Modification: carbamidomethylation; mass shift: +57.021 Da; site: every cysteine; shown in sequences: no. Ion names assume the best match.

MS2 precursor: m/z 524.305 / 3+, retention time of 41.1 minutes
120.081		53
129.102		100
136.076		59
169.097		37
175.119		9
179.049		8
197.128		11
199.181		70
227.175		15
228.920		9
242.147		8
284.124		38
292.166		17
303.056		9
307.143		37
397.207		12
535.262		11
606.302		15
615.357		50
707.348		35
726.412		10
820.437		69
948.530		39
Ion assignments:
m/z 175.119: y1
m/z 535.262: y4
m/z 606.302: y5
m/z 707.348: y6
m/z 820.437: y7
m/z 948.530: y8
m/z 615.357: y11^2
m/z 227.175: b2
m/z 199.181: a2
m/z 169.097: internal-PA
m/z 284.124: internal-DPA
m/z 397.207: internal-LDPA
Interpretation: ILDPAIKLTATCVR, almost certain
Modifications: only the fixed ones; Calculated mass: 1569.8912 Da; Explained intensity: 56%; Bonds covered: 8 of 13; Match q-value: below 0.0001; From protein: Aspartate-semialdehyde dehydrogenase (asd, A0A0H3C356); Taxon: Caulobacter vibrioides; Observed mass: 1569.893 Da

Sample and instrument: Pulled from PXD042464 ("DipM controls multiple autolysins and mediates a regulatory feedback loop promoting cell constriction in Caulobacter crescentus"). This one is from Caulobacter vibrioides. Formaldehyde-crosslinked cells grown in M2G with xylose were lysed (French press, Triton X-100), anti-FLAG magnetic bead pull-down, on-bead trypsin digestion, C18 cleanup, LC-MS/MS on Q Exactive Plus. Sample conditions: strain: NA1000 derivative; material: cells; extract: anti-FLAG co-immunoprecipitation after formaldehyde crosslinking. The sample was digested using trypsin. The instrument was Q Exactive Plus, and the fragmentation method was HCD.